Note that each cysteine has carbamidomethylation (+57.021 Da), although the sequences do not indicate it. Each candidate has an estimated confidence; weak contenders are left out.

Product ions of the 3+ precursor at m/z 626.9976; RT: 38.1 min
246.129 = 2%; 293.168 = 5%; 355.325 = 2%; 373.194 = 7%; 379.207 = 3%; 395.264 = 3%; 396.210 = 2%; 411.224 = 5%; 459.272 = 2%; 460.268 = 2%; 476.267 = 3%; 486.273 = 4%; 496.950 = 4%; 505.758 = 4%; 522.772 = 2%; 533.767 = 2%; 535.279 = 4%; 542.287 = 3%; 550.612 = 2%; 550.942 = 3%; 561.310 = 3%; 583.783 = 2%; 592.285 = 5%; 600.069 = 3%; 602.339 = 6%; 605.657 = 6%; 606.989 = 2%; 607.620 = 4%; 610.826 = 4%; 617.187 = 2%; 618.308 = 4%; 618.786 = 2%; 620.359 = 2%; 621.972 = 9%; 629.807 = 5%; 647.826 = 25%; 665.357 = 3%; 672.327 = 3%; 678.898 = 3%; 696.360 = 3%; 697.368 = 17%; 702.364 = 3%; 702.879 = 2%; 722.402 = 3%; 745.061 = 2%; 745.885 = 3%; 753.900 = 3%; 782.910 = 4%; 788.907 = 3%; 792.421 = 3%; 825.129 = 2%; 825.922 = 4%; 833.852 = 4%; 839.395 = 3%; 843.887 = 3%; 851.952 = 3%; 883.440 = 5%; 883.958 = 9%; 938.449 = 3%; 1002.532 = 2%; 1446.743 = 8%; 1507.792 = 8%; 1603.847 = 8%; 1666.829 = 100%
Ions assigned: 373.19 is b3 | 459.27 is y4 | 486.27 is b4 | 533.77 is y10^2 | 647.83 is y12^2 | 665.36 is y13-CH4SO^2 | 697.37 is y13^2 | 753.90 is y14^2 | 883.44 is y16^2 | 938.45 is y9 | 1002.53 is y10-CH4SO | 1666.83 is y15
Suggested sequence: IVCLVLDKSGSM(+15.99)TIGNR
Conf.: 99%
Lower-ranked matches: none
Formula: C78H139N23O26S2; Matched intensity: 47%; Cleavages seen: 8 of 16; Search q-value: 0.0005; Source protein: Calcium-activated chloride channel regulator 1 (CLCA1, F1MGZ5); Location: 306-322; Measured neutral mass: 1877.971 Da

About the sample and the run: Source species: Bos taurus. Experimental condition: material: feces; setting: rewilded free-ranging herd, forest and coastal foraging; extract: microbial cell protein, in-gel tryptic digest. The protease here was trypsin. The instrument used was timsTOF Pro.